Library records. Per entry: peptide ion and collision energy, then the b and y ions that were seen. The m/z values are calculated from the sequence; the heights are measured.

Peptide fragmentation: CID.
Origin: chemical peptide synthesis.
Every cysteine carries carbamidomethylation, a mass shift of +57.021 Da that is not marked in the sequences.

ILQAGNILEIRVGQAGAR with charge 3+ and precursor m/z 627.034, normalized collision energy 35
227.175 97 b2
246.156 12 y2
280.151 11 y6^2+
303.178 7 y3
355.234 105 b3
374.215 12 y4
407.736 62 y8^2+
426.271 92 b4
464.278 58 y9^2+
483.293 35 b5
502.273 21 y5
528.799 78 y10^2+
559.295 31 y6
585.341 155 y11^2+
597.336 114 b6
611.369 70 b11^2+
641.883 56 y12^2+
658.363 13 y7
689.414 15 b13^2+
698.905 74 y13^2+
710.420 13 b7
727.415 410 y14^2+
753.444 16 b14^2+
762.934 602 y15^2+
814.464 8 y8
817.473 107 b16^2+
823.504 26 b8
826.963 999 y16^2+
852.991 25 b17^2+
883.505 75 y17^2+
927.548 8 y9
952.546 6 b9
1056.591 3 y10
1065.630 4 b10
1221.731 14 b11
1320.800 4 b12

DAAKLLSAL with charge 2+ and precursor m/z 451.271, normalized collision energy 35
132.102 92 y1
187.071 276 b2
203.139 121 y2
258.108 106 b3
290.171 465 y3
306.689 1 b6^2+
350.205 5 b7^2+
358.239 16 y7^2+
385.724 225 b8^2+
386.203 225 b4
393.758 25 y8^2+
403.255 74 y4
499.287 69 b5
516.339 111 y5
612.372 999 b6
644.434 278 y6
699.404 218 b7
715.471 670 y7
770.441 778 b8
786.508 1 y8

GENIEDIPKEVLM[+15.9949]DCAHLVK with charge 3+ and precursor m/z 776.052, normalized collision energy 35
246.181 20 y2
284.184 18 y5^2+
301.114 70 b3
359.265 32 y3
364.200 27 y6^2+
414.198 72 b4
421.713 21 y7^2+
495.231 30 y8^2+
496.324 25 y4
543.241 68 b5
551.773 19 y9^2+
563.275 39 b10^2+
567.361 63 y5
601.307 76 y10^2+
665.828 52 y11^2+
727.392 122 y6
800.382 23 b14^2+
834.944 143 y14^2+
842.419 88 y7
868.405 36 b8
880.398 31 b15^2+
892.458 461 y15^2+
956.979 999 y16^2+
989.454 76 y8
996.500 18 b9
1013.521 221 y17^2+
1040.988 73 b18^2+
1102.538 43 y9
1125.542 22 b10
1135.064 15 y19^2+
1201.607 23 y10
1224.611 17 b11
1330.649 7 y11
1337.695 14 b12
1555.797 3 y13
1599.757 9 b14

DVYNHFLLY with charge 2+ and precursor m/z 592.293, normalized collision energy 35
182.081 285 y1
215.103 25 b2
295.165 531 y2
315.138 1 b5^2+
378.166 13 b3
403.713 2 y6^2+
408.249 52 y3
445.214 42 b7^2+
485.245 108 y7^2+
492.209 47 b4
501.756 523 b8^2+
534.779 13 y8^2+
555.318 58 y4
629.268 18 b5
692.377 9 y5
776.336 54 b6
806.420 33 y6
889.420 890 b7
969.483 129 y7
1002.504 999 b8

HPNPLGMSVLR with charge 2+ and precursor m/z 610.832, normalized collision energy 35
175.119 5 y1
235.119 381 b2
280.153 1 b5^2+
288.203 10 y2
303.176 1 y5^2+
349.162 24 b3
374.184 2 b7^2+
387.271 10 y3
388.228 4 y7^2+
436.755 61 y8^2+
446.215 9 b4
474.303 33 y4
493.776 50 y9^2+
542.303 765 y10^2+
559.299 15 b5
605.344 17 y5
616.320 3 b6
662.365 94 y6
747.361 17 b7
775.449 20 y7
834.393 5 b8
872.502 999 y8
933.461 9 b9
986.545 821 y9
1046.545 18 b10
1083.598 130 y10

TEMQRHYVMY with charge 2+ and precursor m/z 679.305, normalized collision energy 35
231.098 27 b2
313.122 87 y2
323.652 1 b5^2+
356.660 4 y5^2+
362.138 3 b3
392.182 41 b6^2+
412.190 9 y3
473.714 435 b7^2+
490.197 5 b4
523.248 999 b8^2+
564.260 138 y8^2+
575.253 26 y4
588.768 639 b9^2+
628.781 9 y9^2+
646.298 49 b5
712.312 20 y5
783.357 130 b6
868.413 32 y6
946.420 126 b7
996.472 22 y7
1045.488 193 b8
1127.512 26 y8
1176.529 9 b9

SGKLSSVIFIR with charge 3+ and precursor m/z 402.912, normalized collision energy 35
144.605 1 y2^2+
145.061 1 b2
175.119 26 y1
193.624 1 b4^2+
218.139 141 y3^2+
237.140 1 b5^2+
273.156 63 b3
274.681 770 y4^2+
280.656 9 b6^2+
288.203 158 y2
324.216 42 y5^2+
330.190 348 b7^2+
367.732 5 y6^2+
386.240 10 b4
386.732 757 b8^2+
435.271 999 y3
460.266 53 b9^2+
467.790 3 y8^2+
473.272 25 b5
516.808 17 b10^2+
531.837 9 y9^2+
548.355 631 y4
560.304 104 b6
560.348 104 y10^2+
647.424 12 y5
659.372 707 b7
734.456 1 y6
772.456 79 b8
919.525 3 b9

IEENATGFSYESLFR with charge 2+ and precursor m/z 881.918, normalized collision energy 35
322.187 137 y2
372.177 53 b3
435.271 82 y3
451.224 4 y7^2+
486.219 42 b4
522.303 352 y4
553.269 10 y9^2+
557.257 155 b5
639.312 12 y11^2+
651.346 219 y5
658.304 91 b6
696.333 28 y12^2+
715.326 51 b7
760.854 190 y13^2+
814.409 320 y6
825.376 60 y14^2+
862.394 182 b8
901.441 988 y7
949.426 45 b9
1048.510 386 y8
1105.531 999 y9
1112.490 46 b10
1206.579 909 y10
1241.532 97 b11
1277.616 195 y11
1328.564 28 b12
1391.659 150 y12
1441.648 61 b13
1520.702 86 y13
1588.717 42 b14
1649.744 4 y14

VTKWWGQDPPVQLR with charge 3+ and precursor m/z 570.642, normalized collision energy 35
165.113 1 b3^2+
175.119 12 y1
201.123 62 b2
208.634 1 y3^2+
258.152 8 b4^2+
258.169 8 y4^2+
288.203 23 y2
306.695 77 y5^2+
329.218 29 b3
351.192 8 b5^2+
355.221 999 y6^2+
379.703 18 b6^2+
412.735 154 y7^2+
416.262 83 y3
443.732 74 b7^2+
501.246 497 b8^2+
505.275 77 y9^2+
515.298 110 b4
515.330 110 y4
549.772 189 b9^2+
598.298 69 b10^2+
598.315 69 y10^2+
612.383 392 y5
647.833 26 b11^2+
691.354 72 y11^2+
701.377 121 b5
709.436 851 y6
711.862 61 b12^2+
755.402 628 y12^2+
758.398 53 b6
768.404 22 b13^2+
805.926 339 y13^2+
824.462 184 y7
886.457 72 b7
952.521 6 y8
1001.484 381 b8
1009.543 7 y9
1098.537 3 b9
1195.589 2 b10
1195.622 2 y10
1294.658 1 b11
1422.716 1 b12

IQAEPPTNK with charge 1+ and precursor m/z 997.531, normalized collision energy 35
313.187 11 b3
362.203 10 y3
442.230 13 b4
459.256 44 y4
539.282 105 b5
556.309 999 y5
636.335 4 b6
685.352 30 y6
737.383 37 b7
756.389 85 y7
851.426 65 b8
884.447 6 y8

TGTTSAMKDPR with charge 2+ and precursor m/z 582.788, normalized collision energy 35
175.119 20 y1
260.124 1 b3
272.172 582 y2
359.189 1 y6^2+
361.172 1 b4
387.199 4 y3
389.692 1 b8^2+
447.205 1 b9^2+
448.204 1 b5
453.229 2 y8^2+
503.753 8 y9^2+
515.294 5 y4
519.241 9 b6
532.264 3 y10^2+
646.334 2 y5
650.281 3 b7
717.371 2 y6
778.376 8 b8
804.403 2 y7
893.403 999 b9
905.451 1 y8
990.456 1 b10
1006.499 1 y9
1063.520 1 y10